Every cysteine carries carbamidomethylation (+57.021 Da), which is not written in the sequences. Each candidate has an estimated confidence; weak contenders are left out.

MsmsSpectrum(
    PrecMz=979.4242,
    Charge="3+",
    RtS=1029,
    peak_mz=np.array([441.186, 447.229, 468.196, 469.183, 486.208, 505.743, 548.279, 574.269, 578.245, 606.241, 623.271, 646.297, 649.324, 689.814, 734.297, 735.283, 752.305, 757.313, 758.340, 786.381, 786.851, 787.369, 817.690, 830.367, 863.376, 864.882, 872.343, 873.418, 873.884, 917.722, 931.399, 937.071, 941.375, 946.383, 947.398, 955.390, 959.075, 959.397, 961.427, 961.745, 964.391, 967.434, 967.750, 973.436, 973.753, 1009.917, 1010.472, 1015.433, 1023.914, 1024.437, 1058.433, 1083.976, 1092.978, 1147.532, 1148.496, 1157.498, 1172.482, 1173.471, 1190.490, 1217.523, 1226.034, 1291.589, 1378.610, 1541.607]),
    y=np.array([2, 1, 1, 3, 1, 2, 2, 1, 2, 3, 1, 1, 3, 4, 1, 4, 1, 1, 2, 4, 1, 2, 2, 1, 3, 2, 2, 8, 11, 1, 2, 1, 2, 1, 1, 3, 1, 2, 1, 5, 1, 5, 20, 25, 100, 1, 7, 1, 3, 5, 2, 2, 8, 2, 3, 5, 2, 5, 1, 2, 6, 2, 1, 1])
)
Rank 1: QGYHHEHSVDSSGHSGSHHSHTTSQGR
Confidence: 0.99
Modified residues: none
Elemental formula: C118H170N46O44
Calculated monoisotopic mass: 2935.2479 Da
Precursor mass error: +1.0 ppm
Explained intensity: 75%
Bond coverage: 20 of 26
Protein match: Filaggrin (FLG, P20930)
Residues the ladder does not order: Q1-G2, S8-V9, G16-S17, S24-R27
Fragment annotation: 447.229 (y4) | 548.279 (y5) | 649.324 (y6) | 786.381 (y7) | 873.418 (y8) | 1010.472 (y9) | 505.743 (y9^2) | 1147.532 (y10) | 574.269 (y10^2) | 1291.589 (y12) | 646.297 (y12^2) | 1378.610 (y13) | 689.814 (y13^2) | 758.340 (y14^2) | 786.851 (y15^2) | 830.367 (y16^2) | 873.884 (y17^2) | 931.399 (y18^2) | 1024.437 (y20^2) | 1092.978 (y21^2) | 1157.498 (y22^2) | 1226.034 (y23^2) | 863.376 (y24^3) | 917.722 (y25^3) | 486.208 (b4) | 623.271 (b5) | 752.305 (b6) | 1190.490 (b10) | 1217.523 (y11-17) | 864.882 (y17-18^2) | 1015.433 (y20-18^2) | 1083.976 (y21-18^2) | 1148.496 (y22-18^2) | 468.196 (b4-18) | 469.183 (b4-17) | 606.241 (b5-17) | 734.297 (b6-18) | 735.283 (b6-17) | 872.343 (b7-17) | 1058.433 (b9-17) | 1172.482 (b10-18) | 1173.471 (b10-17) | 1541.607 (b14-17) | 955.390 (b18-17^2) | 1023.914 (b19-17^2) | 973.753 (p-17^3)

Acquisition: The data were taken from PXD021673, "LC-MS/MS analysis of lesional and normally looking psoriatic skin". Biological source: Homo sapiens. Conditions of this sample: material: healthy skin; clinical group: healthy volunteer. Proteolysis was carried out with trypsin. Which instrument and fragmentation? Q Exactive and HCD.